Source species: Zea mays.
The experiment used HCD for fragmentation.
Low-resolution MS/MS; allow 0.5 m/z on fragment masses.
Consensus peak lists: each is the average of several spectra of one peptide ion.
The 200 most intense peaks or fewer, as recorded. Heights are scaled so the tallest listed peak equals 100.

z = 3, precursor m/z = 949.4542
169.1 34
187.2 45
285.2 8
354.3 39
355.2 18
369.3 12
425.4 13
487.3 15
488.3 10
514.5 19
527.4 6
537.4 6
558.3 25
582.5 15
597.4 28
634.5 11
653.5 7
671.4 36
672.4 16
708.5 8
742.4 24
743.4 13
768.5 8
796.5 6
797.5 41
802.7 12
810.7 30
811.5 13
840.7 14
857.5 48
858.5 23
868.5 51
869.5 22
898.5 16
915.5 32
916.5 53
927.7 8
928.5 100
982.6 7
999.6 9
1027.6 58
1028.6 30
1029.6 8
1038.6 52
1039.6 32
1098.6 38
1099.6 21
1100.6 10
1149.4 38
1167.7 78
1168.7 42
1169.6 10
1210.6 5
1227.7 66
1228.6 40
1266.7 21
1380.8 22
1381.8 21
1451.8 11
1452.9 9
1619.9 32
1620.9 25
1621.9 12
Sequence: AHYDALADAVAEPAANVEGLAAEASEYK
Conf.: very high
Other possibilities: nothing close
Modified residues: none | Elemental formula: C124H188N32O45 | Calculated mass: 2845.3406 Da | Share of listed intensity explained: 74% | Order taken from the database: A1-D4, P13-A14, G19-L20, A22-E23, A24-K28
Identified fragments:
mz,ion
928.5,b9
1167.7,y11
1227.7,b12
1027.6,b10
1038.6,y10
868.5,y8
857.5,b8
1168.7,y11 13C
797.5,y7
1228.6,b12 13C
354.3,b3-H2O
1098.6,b11
671.4,b6
1619.9,y16
1039.6,y10 13C
1028.6,b10 13C
810.7,y16²⁺
597.4,y5
1620.9,y16 13C
558.3,b5
742.4,b7
858.5,b8 13C
869.5,y8 13C
1380.8,y13
1266.7,y12
1381.8,y13 13C
1099.6,b11 13C
514.5,b10²⁺
672.4,b6 13C
487.3,b4
840.7,b17²⁺
743.4,b7 13C
1451.8,y14
999.6,a10
1452.9,y14 13C
708.5,y6-H2O
653.5,b6-H2O
1210.6,b12-NH3